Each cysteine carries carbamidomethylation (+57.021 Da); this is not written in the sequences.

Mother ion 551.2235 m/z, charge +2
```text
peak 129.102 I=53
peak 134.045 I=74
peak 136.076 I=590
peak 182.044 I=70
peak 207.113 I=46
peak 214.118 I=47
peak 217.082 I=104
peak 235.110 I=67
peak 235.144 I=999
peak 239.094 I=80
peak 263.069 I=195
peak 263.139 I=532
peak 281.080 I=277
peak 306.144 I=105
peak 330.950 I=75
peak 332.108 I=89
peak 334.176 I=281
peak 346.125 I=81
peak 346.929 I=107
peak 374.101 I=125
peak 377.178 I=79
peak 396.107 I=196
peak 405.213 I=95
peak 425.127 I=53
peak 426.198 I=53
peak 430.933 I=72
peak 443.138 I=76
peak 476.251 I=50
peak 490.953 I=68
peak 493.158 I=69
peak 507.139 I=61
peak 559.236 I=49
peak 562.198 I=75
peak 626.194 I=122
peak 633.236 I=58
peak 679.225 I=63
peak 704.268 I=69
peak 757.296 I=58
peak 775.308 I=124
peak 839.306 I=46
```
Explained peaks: 134.045 y1 +D; 281.080 y2 +M(ox); 396.107 y3 +D; 626.194 y5 +TE; 839.306 y8 +AAA; 263.139 b2 +VY; 334.176 b3 +A; 405.213 b4 +A; 476.251 b5 +A; 217.082 y2-CH4SO; 263.069 y2-H2O; 332.108 y3-CH4SO; 507.139 y4-H2O; 562.198 y5-CH4SO; 633.236 y6-CH4SO; 679.225 y6-H2O; 704.268 y7-CH4SO; 775.308 y8-CH4SO; 235.144 a2; 214.118 AAA internal; 306.144 YAA internal; 346.125 TED internal; 493.158 TEDM(ox) internal; 136.076 imm(Y)
Match: VYAAATEDM(ox)D (confident, 99%)
Bonds covered: 7 of 9; From protein: Flap endonuclease 1 (FEN1, P39748); Taxon: Homo sapiens

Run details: The sample was sourced from Homo sapiens. Fragmentation by HCD.